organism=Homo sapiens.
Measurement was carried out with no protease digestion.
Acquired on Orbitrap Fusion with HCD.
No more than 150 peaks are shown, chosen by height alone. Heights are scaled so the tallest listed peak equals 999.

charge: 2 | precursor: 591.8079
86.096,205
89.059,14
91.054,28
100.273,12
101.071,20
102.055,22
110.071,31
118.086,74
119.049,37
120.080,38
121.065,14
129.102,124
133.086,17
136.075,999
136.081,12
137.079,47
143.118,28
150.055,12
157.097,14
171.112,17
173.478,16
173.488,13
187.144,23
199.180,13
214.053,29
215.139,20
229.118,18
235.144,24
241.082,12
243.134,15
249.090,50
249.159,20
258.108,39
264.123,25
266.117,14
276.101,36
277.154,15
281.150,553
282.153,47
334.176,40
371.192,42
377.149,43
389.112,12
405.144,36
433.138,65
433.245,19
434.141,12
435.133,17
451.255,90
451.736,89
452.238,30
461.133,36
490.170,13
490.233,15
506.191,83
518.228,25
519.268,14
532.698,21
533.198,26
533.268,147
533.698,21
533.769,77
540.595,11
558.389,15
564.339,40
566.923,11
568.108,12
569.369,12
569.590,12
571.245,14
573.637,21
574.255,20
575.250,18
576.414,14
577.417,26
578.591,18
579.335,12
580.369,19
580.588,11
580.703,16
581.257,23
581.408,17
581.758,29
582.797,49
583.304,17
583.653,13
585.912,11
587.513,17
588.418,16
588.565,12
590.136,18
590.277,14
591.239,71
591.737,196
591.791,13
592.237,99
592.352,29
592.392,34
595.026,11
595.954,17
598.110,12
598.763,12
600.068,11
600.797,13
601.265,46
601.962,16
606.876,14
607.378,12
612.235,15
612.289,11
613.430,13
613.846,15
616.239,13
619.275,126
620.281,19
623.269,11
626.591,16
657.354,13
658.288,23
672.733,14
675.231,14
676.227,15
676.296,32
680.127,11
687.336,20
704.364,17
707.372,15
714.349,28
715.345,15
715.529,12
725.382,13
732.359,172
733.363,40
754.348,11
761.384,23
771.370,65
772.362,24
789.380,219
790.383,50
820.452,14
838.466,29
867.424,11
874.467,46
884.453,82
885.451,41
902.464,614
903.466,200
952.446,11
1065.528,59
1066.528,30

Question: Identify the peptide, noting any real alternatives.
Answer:
#1 TM(ox)QELIGLYV - 99%

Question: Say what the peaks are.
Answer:
  136.075 immonium Y
  902.464 b8
  281.150 y2
  789.380 b7
  86.096 immonium L/I
  903.466 b8 isotope
  732.359 b6
  619.275 b5
  451.255 y4
  506.191 b4
  884.453 b8-H2O
  118.086 y1
  771.370 b7-H2O
  1065.528 b9
  790.383 b7 isotope
  249.090 b2
  582.797 parent-H2O^2
  137.079 immonium Y isotope
  282.153 y2 isotope
  874.467 a8
  601.265 b5-H2O
  377.149 b3
  371.192 internal QEL
  885.451 b8-H2O isotope
  733.363 b6 isotope
  334.176 internal GLY
  564.339 y5
  258.108 internal QE
  276.101 internal M(ox)Q
  405.144 internal M(ox)QE
  1066.528 b9 isotope
  838.466 b8-CH4SO
  714.349 b6-H2O
  143.118 internal IG-CO
  518.228 internal M(ox)QEL
  761.384 a7
  102.055 immonium E
  215.139 internal EL-CO
  101.071 immonium Q
  249.159 internal LY-CO
  620.281 b5 isotope
  433.245 y4-H2O
  583.304 parent-H2O^2 isotope
  704.364 a6
  171.112 internal IG
  715.345 b6-H2O isotope
  277.154 internal LY
  243.134 internal EL
  725.382 b7-CH4SO

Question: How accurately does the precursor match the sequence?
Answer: A theoretical m/z of 591.8074 puts the error at +0.9 ppm.

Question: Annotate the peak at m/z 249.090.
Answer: It is b2 at m/z 249.090: the first 2 residues (TM), charge 1+.